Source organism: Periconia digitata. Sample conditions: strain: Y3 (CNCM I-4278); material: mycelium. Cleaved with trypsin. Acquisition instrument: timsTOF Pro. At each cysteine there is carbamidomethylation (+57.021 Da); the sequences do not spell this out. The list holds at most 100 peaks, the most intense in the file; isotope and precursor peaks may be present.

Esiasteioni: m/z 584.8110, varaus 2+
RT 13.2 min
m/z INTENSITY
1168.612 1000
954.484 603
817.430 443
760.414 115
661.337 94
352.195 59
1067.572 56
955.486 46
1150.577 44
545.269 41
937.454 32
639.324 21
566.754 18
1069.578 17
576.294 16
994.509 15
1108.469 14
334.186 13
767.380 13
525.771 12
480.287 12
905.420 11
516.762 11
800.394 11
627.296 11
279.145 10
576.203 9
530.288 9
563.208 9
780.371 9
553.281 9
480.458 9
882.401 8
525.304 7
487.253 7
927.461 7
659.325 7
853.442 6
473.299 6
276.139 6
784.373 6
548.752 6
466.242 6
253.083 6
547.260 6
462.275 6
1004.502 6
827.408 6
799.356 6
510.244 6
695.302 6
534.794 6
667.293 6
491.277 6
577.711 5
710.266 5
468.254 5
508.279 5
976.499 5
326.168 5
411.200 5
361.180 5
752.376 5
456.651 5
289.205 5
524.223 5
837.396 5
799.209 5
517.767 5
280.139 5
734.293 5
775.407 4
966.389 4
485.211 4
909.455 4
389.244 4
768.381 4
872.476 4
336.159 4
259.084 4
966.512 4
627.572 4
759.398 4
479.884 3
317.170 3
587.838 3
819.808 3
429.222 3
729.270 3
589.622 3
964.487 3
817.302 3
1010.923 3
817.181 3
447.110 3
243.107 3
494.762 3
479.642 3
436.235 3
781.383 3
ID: TLHGVMQNIR (prob. 99%)
Mods: none
Chemical formula: C49H85N17O14S
Calculated monoisotopic mass: 1167.6183 Da
Explained intensity: 83%
From protein: Chitin synthase (PDIGIT_LOCUS3280, A0A9W4U8R6)
Protein positions: 239-248
Organism: Periconia digitata
Observed mass: 1167.607 Da
Order not shown by the fragments: N8-I9
Matched peaks:
661.337 → y5
760.414 → y6
817.430 → y7
954.484 → y8
1067.572 → y9
352.195 → b3
508.279 → b5
639.324 → b6
767.380 → b7
994.509 → b9
800.394 → y7-NH3
937.454 → y8-NH3
525.771 → y9-NH3 2+
334.186 → b3-H2O
976.499 → b9-H2O
480.287 → a5
966.512 → a9
576.294 → precursor-NH3 2+
1168.612 → precursor
243.107 → int. QN
768.381 → b7 iso1
955.486 → y8 iso1